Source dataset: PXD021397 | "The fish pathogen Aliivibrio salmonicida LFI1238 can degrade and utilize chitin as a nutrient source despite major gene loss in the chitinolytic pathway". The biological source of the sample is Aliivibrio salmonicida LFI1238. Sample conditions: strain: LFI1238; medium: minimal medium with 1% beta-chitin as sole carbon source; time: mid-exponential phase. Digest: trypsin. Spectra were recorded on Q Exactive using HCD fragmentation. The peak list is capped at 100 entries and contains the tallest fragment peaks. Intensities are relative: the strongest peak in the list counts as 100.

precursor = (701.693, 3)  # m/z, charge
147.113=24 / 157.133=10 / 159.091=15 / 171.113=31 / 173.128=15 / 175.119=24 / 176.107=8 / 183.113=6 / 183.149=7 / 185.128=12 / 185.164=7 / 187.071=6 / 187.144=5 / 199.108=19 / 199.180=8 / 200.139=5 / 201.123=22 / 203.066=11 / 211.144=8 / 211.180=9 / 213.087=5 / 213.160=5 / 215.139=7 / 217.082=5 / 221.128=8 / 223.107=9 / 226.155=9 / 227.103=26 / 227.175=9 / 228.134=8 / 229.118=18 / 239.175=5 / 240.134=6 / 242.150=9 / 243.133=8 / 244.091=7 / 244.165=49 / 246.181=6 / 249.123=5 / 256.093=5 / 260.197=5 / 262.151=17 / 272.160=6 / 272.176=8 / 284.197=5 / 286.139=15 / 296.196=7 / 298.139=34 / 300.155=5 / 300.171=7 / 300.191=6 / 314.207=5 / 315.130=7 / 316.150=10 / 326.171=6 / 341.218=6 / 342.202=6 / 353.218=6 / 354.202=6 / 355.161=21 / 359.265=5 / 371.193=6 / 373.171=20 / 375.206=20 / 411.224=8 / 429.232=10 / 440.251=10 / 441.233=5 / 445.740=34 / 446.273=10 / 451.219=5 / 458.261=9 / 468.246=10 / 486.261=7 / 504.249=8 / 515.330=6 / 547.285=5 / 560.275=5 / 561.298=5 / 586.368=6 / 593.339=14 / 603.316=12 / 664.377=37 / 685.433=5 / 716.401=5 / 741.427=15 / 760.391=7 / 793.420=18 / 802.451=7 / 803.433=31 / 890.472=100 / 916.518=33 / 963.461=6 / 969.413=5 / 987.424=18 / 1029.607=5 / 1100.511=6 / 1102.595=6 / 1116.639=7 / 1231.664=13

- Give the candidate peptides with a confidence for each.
  LEQGESLDDLLPEAFATVR
How sure: confident, 99%

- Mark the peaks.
  y1 175.119 | a2 215.139 | b2 243.133 | internal ATV 272.160 | internal PEA 298.139 | internal EQG 315.130 | internal SLD 316.150 | internal DLL 342.202 | b3 371.193 | internal LPEA 411.224 | y8(2+) 445.740 | y4 446.273 | y5 593.339 | y6 664.377 | y7 793.420 | y8 890.472 | b9-18 969.413 | b9 987.424 | b10 1100.511 | y10 1116.639 | y11 1231.664

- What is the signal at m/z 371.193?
  It is b3 at m/z 371.193: the first 3 residues (LEQ), charge 1+.